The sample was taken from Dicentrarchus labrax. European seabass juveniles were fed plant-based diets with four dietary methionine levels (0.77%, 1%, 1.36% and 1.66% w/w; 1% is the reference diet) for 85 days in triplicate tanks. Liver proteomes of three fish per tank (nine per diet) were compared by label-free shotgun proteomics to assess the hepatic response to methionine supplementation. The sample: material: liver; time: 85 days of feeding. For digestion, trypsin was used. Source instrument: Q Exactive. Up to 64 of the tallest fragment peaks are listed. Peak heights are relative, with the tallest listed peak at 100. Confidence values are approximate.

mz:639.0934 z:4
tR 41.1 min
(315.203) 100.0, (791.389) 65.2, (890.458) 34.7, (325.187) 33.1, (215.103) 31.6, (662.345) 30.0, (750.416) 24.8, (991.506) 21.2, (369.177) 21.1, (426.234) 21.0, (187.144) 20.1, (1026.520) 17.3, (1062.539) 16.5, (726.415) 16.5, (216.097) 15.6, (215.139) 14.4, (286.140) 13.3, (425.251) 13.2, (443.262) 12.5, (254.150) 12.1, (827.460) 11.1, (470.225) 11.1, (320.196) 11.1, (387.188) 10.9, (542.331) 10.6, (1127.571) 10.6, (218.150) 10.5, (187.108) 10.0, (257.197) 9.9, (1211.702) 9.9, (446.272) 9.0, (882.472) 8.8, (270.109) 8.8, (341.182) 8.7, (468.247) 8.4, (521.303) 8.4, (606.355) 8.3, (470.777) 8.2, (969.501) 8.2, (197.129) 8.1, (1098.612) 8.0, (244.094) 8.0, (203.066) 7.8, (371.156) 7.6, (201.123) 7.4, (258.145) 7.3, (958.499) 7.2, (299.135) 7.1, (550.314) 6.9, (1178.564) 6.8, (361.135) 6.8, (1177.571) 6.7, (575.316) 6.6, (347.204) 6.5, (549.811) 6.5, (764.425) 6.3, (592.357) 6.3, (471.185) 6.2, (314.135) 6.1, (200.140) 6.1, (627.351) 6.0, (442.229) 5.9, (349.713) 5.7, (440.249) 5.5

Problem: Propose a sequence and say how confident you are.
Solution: KKPSEGVTLTGISQTGSDQPVQPAK, near certain, 99%

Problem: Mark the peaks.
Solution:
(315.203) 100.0 y(3), (791.389) 65.2 ?, (890.458) 34.7 ?, (325.187) 33.1 internal-QPV, (215.103) 31.6 ?, (662.345) 30.0 ?, (750.416) 24.8 y(7)-17, (991.506) 21.2 ?, (369.177) 21.1 ?, (426.234) 21.0 y(4)-17, (187.144) 20.1 ?, (1026.520) 17.3 y(10), (1062.539) 16.5 ?, (726.415) 16.5 b(7), (216.097) 15.6 ?, (215.139) 14.4 ?, (286.140) 13.3 ?, (425.251) 13.2 y(4)-18, (443.262) 12.5 y(4), (254.150) 12.1 ?, (827.460) 11.1 b(8), (470.225) 11.1 internal-PSEGV, (320.196) 11.1 y(6)^2, (387.188) 10.9 ?, (542.331) 10.6 y(5), (1127.571) 10.6 y(11), (218.150) 10.5 y(2), (187.108) 10.0 ?, (257.197) 9.9 b(2), (1211.702) 9.9 b(12), (446.272) 9.0 ?, (882.472) 8.8 y(8), (270.109) 8.8 ?, (341.182) 8.7 ?, (468.247) 8.4 ?, (521.303) 8.4 b(10)^2, (606.355) 8.3 b(12)^2, (470.777) 8.2 b(9)^2, (969.501) 8.2 y(9), (197.129) 8.1 ?, (1098.612) 8.0 b(11), (244.094) 8.0 ?, (203.066) 7.8 ?, (371.156) 7.6 internal-PSEG, (201.123) 7.4 y(2)-17, (258.145) 7.3 internal-GVT, (958.499) 7.2 ?, (299.135) 7.1 ?, (550.314) 6.9 b(11)^2 isotope, (1178.564) 6.8 ?, (361.135) 6.8 internal-TGSD, (1177.571) 6.7 ?, (575.316) 6.6 ?, (347.204) 6.5 ?, (549.811) 6.5 b(11)^2, (764.425) 6.3 b(15)^2, (592.357) 6.3 ?, (471.185) 6.2 ?, (314.135) 6.1 internal-PSE, (200.140) 6.1 y(2)-18, (627.351) 6.0 b(6), (442.229) 5.9 internal-KPSE, (349.713) 5.7 ?, (440.249) 5.5 ?
Probable second peptide in the scan: VDATVESEVATR (2+, m/z 638.82): b(2) 215.103, b(3) 286.140, y(3) 347.204, b(4) 387.188, y(4) 446.272, y(5) 575.316, y(6) 662.345, y(7) 791.389, y(8) 890.458, y(9) 991.506, y(10) 1062.539, y(11) 1177.571